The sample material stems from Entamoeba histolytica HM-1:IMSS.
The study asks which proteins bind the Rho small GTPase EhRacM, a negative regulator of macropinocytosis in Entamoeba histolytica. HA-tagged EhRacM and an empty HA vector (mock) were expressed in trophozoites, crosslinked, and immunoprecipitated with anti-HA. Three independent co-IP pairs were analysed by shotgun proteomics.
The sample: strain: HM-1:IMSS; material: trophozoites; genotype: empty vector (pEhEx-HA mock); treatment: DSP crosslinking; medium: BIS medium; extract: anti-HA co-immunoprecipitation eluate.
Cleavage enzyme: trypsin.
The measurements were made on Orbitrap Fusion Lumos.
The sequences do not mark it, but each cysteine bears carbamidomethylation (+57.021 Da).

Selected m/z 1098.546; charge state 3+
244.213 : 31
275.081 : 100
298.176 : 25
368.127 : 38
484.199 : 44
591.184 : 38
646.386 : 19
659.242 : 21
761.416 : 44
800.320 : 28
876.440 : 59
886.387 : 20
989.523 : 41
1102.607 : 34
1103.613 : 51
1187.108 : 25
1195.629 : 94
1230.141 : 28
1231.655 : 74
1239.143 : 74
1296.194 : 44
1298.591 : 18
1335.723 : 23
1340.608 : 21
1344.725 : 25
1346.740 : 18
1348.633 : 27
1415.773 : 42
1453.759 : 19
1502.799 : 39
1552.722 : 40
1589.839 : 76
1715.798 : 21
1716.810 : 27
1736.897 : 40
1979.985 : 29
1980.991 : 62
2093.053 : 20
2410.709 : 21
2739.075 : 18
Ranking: {"NCNSDLLSPSLINEFSSAIELLDDTEIKR": "99%"}
Molecular formula: C140H229N37O52S
Calculated monoisotopic mass: 3292.6133 Da
Matched intensity: 67%
Backbone bonds with an ion: 17 of 28
Source protein: Uncharacterized protein (EHI_120860, C4M7Q2)
Order taken from the database: N1-C2, N3-D5, P9-L11, N13-E14, T25-R29
Identified fragments:
244.213 : 31 <n/a>
275.081 : 100 <b2>
298.176 : 25 <int(LSP)>
368.127 : 38 <n/a>
484.199 : 44 <n/a>
591.184 : 38 <b5>
646.386 : 19 <y5>
659.242 : 21 <n/a>
761.416 : 44 <y6>
800.320 : 28 <b7-NH3>
876.440 : 59 <y7>
886.387 : 20 <n/a>
989.523 : 41 <y8>
1102.607 : 34 <y9>
1103.613 : 51 <n/a>
1187.108 : 25 <y21-NH3++>
1195.629 : 94 <y21++>
1230.141 : 28 <y22-H2O++>
1231.655 : 74 <y10>
1239.143 : 74 <y22++>
1296.194 : 44 <n/a>
1298.591 : 18 <n/a>
1335.723 : 23 <n/a>
1340.608 : 21 <n/a>
1344.725 : 25 <y11>
1346.740 : 18 <n/a>
1348.633 : 27 <n/a>
1415.773 : 42 <y12>
1453.759 : 19 <n/a>
1502.799 : 39 <y13>
1552.722 : 40 <n/a>
1589.839 : 76 <y14>
1715.798 : 21 <n/a>
1716.810 : 27 <n/a>
1736.897 : 40 <y15>
1979.985 : 29 <y17>
1980.991 : 62 <y17 isotope>
2093.053 : 20 <y18>
2410.709 : 21 <n/a>
2739.075 : 18 <n/a>